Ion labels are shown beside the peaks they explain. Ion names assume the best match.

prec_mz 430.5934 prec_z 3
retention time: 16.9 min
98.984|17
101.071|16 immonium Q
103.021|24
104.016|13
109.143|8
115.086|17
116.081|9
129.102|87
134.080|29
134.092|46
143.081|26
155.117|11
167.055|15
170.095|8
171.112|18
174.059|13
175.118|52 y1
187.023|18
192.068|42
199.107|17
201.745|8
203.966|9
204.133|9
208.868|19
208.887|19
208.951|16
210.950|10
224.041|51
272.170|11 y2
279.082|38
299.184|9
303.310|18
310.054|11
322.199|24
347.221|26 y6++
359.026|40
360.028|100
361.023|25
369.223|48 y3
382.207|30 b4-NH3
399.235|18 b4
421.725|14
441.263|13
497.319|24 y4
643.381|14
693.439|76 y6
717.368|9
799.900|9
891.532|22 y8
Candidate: KAAQPTPVKPPR (confidence 99%)
Mods: none
Formula: C58H100N18O15
Monoisotopic mass: 1288.7616 Da
Share of listed intensity explained: 27%
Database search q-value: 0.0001
From protein: Caveolae-associated protein 3 (Cavin3, Q91VJ2)
Species: Mus musculus

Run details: The sample derives from Mus musculus. Recorded for this sample: strain: NIH-3T3; material: fibroblast cells; treatment: retroviral transduction of ARHGAP36-LAP; time: 24 hours after transduction; medium: DMEM with 10% calf serum; extract: LAP tandem affinity purification (anti-GFP and S-protein beads), on-bead digest. The sample was digested using trypsin.